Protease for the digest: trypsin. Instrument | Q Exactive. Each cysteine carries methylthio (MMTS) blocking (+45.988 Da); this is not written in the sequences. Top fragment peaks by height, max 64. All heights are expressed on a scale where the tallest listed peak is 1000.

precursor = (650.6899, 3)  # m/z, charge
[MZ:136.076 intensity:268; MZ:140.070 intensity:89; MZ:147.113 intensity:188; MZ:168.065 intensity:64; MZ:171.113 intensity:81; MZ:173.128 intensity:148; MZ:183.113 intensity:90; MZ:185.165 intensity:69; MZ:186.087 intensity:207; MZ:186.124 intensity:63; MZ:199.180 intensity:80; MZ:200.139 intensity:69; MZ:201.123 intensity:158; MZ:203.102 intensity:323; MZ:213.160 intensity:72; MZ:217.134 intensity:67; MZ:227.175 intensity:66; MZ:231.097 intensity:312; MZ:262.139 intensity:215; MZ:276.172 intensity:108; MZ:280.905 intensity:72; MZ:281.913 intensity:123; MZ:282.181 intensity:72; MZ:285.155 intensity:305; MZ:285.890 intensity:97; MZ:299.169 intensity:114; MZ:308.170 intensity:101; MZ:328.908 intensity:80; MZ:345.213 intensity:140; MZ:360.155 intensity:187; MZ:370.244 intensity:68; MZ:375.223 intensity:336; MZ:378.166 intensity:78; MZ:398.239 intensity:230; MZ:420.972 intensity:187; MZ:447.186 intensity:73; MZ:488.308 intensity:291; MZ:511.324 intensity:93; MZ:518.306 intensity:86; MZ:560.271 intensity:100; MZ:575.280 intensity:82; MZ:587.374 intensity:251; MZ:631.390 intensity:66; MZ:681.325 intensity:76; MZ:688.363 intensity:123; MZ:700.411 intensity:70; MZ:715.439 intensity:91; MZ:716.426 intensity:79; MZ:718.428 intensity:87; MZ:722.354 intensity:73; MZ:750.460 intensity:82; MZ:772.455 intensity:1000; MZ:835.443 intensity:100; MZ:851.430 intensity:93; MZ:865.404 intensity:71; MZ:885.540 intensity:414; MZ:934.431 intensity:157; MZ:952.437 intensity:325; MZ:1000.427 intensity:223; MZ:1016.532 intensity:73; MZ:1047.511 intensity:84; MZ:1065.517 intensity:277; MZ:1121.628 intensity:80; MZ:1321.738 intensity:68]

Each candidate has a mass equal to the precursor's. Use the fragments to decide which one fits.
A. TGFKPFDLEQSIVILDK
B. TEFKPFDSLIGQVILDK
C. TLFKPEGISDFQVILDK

The peptide is TEFKPFDSLIGQVILDK (B). Series b and y, matched ions: 5 for A, 13 for B and 6 for C.

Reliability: very high, 99%
Assignments: y7+ = 772.46, y8+ = 885.54, y3+ = 375.22, b8+ = 952.44, a2+ = 203.10, b2+ = 231.10, internal-GQV = 285.16, y4+ = 488.31, b9+ = 1065.52, y5+ = 587.37, internal-IGQV = 398.24, y2+ = 262.14, internal-GQ = 186.09, y1+ = 147.11, b3-H2O+ = 360.16, internal-SL = 201.12, b8-H2O+ = 934.43, internal-SL-CO = 173.13, internal-IGQ = 299.17, internal-FK = 276.17, internal-PFDSL = 560.27, y6+ = 715.44, internal-SL-H2O = 183.11, b9-H2O+ = 1047.51, internal-IG = 171.11, internal-LI-CO = 199.18, b3+ = 378.17, internal-PFDS = 447.19, internal-VI = 213.16, b7+ = 865.40, internal-VI-CO = 185.17, internal-LI = 227.18